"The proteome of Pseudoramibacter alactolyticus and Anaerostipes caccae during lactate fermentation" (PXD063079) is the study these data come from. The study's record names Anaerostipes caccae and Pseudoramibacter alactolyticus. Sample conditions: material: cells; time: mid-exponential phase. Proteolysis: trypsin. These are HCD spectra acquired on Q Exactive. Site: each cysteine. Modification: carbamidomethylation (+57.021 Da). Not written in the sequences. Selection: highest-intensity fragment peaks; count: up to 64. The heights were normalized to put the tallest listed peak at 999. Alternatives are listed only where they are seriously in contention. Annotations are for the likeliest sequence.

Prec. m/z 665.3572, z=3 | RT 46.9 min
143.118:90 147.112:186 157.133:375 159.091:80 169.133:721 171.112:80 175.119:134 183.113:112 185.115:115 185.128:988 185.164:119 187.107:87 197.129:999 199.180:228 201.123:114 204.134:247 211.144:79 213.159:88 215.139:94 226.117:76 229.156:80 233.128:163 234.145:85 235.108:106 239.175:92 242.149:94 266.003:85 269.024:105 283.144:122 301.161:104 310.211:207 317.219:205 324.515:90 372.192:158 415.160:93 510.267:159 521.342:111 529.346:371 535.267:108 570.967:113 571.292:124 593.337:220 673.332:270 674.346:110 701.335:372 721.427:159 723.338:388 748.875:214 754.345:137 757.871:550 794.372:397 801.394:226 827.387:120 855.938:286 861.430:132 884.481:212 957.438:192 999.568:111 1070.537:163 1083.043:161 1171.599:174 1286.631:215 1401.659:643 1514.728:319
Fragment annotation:
| m/z | ion |
|---|---|
| 147.112 | y(1) |
| 204.134 | y(2) |
| 317.219 | y(3) |
| 593.337 | y(5) |
| 721.427 | y(6) |
| 884.481 | y(7) |
| 1070.537 | y(9) |
| 1171.599 | y(10) |
| 1286.631 | y(11) |
| 1401.659 | y(12) |
| 701.335 | y(12)(2+) |
| 1514.728 | y(13) |
| 757.871 | y(13)(2+) |
| 855.938 | y(15)(2+) |
| 185.128 | b(2) |
| 187.107 | y(2)-NH3 |
| 748.875 | y(13)-H2O(2+) |
| 157.133 | a(2) |
| 143.118 | int(AV-CO) |
| 169.133 | int(VP-CO) |
| 171.112 | int(AV) |
| 185.164 | int(VI-CO) |
| 197.129 | int(VP) |
| 213.159 | int(VI) |
| 310.211 | int(PVI) |
Proposed sequence: LAVPVIN[Deamidated]DTADYKFEIGK 0.99
Matched intensity: 58%
Cleavages seen: 13 of 17
Species: Anaerostipes caccae
Measured neutral mass: 1993.050 Da
Stretches of unproven order: L1-A2, P4-V5, A10-D11, F14-E15